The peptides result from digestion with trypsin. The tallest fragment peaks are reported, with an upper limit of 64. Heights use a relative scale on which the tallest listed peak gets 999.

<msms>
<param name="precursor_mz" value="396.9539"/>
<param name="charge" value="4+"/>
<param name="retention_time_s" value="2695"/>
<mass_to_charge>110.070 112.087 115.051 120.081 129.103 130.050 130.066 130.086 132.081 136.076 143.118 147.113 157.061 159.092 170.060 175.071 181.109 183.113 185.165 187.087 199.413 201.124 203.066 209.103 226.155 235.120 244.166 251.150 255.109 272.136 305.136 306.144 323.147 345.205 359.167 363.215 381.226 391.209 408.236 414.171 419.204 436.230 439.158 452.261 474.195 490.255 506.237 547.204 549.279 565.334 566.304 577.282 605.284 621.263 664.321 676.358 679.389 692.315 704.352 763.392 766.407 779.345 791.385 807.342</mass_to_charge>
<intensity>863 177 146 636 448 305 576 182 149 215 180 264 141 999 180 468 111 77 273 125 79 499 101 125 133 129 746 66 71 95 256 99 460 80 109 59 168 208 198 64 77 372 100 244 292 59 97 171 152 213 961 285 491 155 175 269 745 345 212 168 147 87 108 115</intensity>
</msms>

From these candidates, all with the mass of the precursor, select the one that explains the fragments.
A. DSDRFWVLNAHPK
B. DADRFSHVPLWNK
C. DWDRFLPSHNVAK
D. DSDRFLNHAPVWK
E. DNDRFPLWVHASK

Which one? A, DSDRFWVLNAHPK. Matched b and y ions stand at 10 for A, 1 for B, 1 for C, 5 for D and 2 for E.

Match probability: 99%
Explained peaks: 159.092 imm(W); 566.304 y5; 110.070 imm(H); 244.166 y2; 679.389 y6; 120.081 imm(F); 605.284 int. DRFW; 175.071 a2; 323.147 int. NAH; 129.103 y1-H2O; 436.230 int. LNAH; 474.195 b4; 147.113 y1; 452.261 y4; 130.086 y1-NH3; 112.087 imm(R-NH3); 381.226 y3; 621.263 b5; 549.279 y5-NH3; 226.155 y2-H2O; 235.120 int. HP; 209.103 int. AH; 807.342 b6; 181.109 int. AH-CO; 359.167 int. SDR; 203.066 b2; 506.237 int. SDRF; 272.136 int. DR; 779.345 a6; 419.204 int. DRF; 490.255 int. RFW; 363.215 y3-H2O